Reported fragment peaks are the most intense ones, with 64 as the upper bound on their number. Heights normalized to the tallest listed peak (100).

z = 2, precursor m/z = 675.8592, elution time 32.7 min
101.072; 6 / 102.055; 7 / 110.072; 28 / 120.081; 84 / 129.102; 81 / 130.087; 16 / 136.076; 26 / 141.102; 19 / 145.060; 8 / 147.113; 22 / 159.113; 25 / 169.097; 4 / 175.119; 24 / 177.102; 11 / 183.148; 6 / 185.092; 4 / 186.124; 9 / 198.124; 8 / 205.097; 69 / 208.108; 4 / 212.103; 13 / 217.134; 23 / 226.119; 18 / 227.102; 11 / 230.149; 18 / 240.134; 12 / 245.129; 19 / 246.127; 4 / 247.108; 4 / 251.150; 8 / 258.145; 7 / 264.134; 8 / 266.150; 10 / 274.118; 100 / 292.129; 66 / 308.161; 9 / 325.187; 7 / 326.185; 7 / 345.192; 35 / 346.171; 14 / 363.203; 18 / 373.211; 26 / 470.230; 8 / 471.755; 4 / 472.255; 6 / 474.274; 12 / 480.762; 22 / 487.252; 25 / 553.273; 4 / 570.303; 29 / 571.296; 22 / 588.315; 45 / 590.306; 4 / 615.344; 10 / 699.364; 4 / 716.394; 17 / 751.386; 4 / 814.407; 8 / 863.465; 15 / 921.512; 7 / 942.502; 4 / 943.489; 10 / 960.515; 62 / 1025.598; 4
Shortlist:
1. FGSVPFTKNPEK: 99%
Formula: C63H95N15O18
Calculated mass: 1349.6980 Da
Mass error: +4.4 ppm
Taxon: Homo sapiens
Order taken from the database: F1-G2, P10-E11
Explained peaks: 147.113 y1 | 373.211 y3 | 487.252 y4 | 615.344 y5 | 716.394 y6 | 863.465 y7 | 960.515 y8 | 480.762 y8^2+ | 205.097 b2 | 292.129 b3 | 129.102 y1-H2O | 130.087 y1-NH3 | 258.145 y2-H2O | 470.230 y4-NH3 | 699.364 y6-NH3 | 942.502 y8-H2O | 943.489 y8-NH3 | 471.755 y8-H2O^2+ | 274.118 b3-H2O | 177.102 a2 | 264.134 a3 | 145.060 GS internal | 212.103 NP internal | 217.134 PF-CO internal | 227.102 PE internal | 230.149 TK internal | 245.129 PF internal | 474.274 PFTK internal | 588.315 PFTKN internal | 102.055 immonium E | 120.081 immonium F

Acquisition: The material is from Homo sapiens. Experimental condition: material: primary fibroblasts; treatment: untreated control; extract: nuclear protein fraction; method: LC-MS/MS Q Exactive, data-dependent, label-free. Digestion enzyme: trypsin. These are HCD spectra.